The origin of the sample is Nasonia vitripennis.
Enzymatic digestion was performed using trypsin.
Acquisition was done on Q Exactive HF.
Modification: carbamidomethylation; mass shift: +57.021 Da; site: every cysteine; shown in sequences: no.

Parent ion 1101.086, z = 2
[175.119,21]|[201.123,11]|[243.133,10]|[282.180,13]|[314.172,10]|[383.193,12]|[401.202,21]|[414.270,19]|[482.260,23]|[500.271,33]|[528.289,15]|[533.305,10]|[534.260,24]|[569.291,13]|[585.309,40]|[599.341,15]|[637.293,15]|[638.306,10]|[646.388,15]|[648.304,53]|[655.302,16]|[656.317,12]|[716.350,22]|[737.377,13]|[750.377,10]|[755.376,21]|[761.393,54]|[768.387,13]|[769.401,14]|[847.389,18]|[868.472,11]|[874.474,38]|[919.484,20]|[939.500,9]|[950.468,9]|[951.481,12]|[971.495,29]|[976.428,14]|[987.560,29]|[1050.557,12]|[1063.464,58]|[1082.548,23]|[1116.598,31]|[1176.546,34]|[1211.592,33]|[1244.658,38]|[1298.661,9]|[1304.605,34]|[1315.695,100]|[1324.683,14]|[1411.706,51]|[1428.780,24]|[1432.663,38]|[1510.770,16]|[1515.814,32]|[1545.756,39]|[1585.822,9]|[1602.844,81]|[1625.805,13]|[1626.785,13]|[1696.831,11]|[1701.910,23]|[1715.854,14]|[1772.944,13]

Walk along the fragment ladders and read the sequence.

The precursor at m/z 1101.086 with charge 2+ has a neutral mass of 2200.157 Da.

From a start of water plus a proton (19.018), the y ions read from the C-terminal end:
y1 175.119: +156.101 = R
y(n) 534.260: +359.141 = a gap (residues unknown)
y(n) 648.304: +114.044 = N
y(n) 761.393: +113.089 = L/I
y(n) 874.474: +113.081 = L/I
y(n) 987.560: +113.086 = L/I
y(n) 1116.598: +129.038 = E
y(n) 1244.658: +128.060 = Q
y(n) 1315.695: +71.037 = A
y(n) 1428.780: +113.085 = L/I
y(n) 1515.814: +87.034 = S
y(n) 1602.844: +87.030 = S
y(n) 1701.910: +99.066 = V
y(n) 1772.944: +71.034 = A
Gap between the last y ion and the whole peptide (MH+): 428.22 = a gap (residues unknown)

The b series is read from the N-terminus and starts from a proton (1.007):
b(n) 500.271: +499.264 = a gap (residues unknown)
b(n) 599.341: +99.070 = V

These singly charged ions give only part of the sequence: <gap 428.22>AVSSLAQELLLN<gap 359.141>R. L = Leu or Ile.

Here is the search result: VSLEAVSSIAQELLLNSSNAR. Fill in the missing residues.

VSLE accounts for the 428.22 gap (calc. 428.227).
SSNA accounts for the 359.141 gap (calc. 359.144).
Its calculated mass is 2200.170 Da, and the precursor gives 2200.157.

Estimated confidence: highly likely, 90%
Ions assigned: 1315.695 y12+, 1602.844 y15+, 761.393 y7+, 648.304 y6+, 1244.658 y11+, 874.474 y8+, 500.271 b5+, 1515.814 y14+, 1116.598 y10+, 987.560 y9+, 534.260 y5+, 1428.780 y13+, 1701.910 y16+, 482.260 b5-H2O+, 175.119 y1+, 401.202 int(SLEA), 599.341 b6+, 1772.944 y17+, 282.180 b3-H2O+, 868.472 b9-H2O+, 201.123 int(SL), 314.172 int(LEA), 243.133 int(LE), 1585.822 y15-NH3+, 1298.661 y12-NH3+
Likely interfering peptide: DGAGPSGLLQQISEMMGPQGAR, charge 2, m/z 1100.53; its peaks: 528.289 y5+, 585.309 y6+, 655.302 b8+, 716.350 y7+, 768.387 b9+, 847.389 y8+, 976.428 y9+, 1063.464 y10+, 1176.546 y11+, 1304.605 y12+, 1432.663 y13+, 1545.756 y14+, 1715.854 y16+